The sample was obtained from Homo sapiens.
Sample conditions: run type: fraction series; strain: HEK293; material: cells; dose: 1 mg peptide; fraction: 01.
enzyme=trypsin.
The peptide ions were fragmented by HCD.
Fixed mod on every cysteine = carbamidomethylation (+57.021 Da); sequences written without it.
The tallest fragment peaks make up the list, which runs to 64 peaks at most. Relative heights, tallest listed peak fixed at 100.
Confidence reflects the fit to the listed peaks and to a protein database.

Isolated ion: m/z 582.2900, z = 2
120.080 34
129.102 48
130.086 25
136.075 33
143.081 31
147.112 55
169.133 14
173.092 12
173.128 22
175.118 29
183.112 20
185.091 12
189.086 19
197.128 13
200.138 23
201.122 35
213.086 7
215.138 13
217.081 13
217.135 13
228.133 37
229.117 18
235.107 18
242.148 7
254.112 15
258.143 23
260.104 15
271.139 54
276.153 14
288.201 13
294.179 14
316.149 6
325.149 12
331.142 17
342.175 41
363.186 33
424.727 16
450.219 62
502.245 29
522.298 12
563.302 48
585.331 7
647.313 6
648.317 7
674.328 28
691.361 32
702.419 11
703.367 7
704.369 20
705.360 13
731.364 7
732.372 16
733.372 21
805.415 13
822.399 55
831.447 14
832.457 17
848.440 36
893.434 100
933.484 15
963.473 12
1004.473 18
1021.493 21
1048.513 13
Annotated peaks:
129.10: y1-H2O
130.09: y1-NH3
143.08: b1
147.11: y1
173.13: internal IS-CO
183.11: internal IS-H2O
189.09: internal SE-CO
201.12: internal IS
217.08: internal SE
242.15: internal QI
254.11: b2-NH3
258.14: y2-H2O
260.10: internal MQ
271.14: b2
276.15: y2
325.15: b3-NH3
331.14: internal QAM
342.18: b3
363.19: y3
450.22: y4
502.25: y9-H2O 2+
563.30: y5
674.33: y6-NH3
691.36: y6
822.40: y7
893.43: y8
1004.47: y9-NH3
1021.49: y9
Proposed peptide: [Carbamyl]-VQAMQISSEK (firm, 99%)
Modifications: carbamylation on the N-terminus; Elemental formula: C47H82N14O18S; Share of listed intensity explained: 61%; Bond coverage: 9 of 9; From protein: Protein CDV3 homolog (CDV3, Q9UKY7); Residues: 100-109; Protein's organism: Homo sapiens; Neutral mass: 1162.565 Da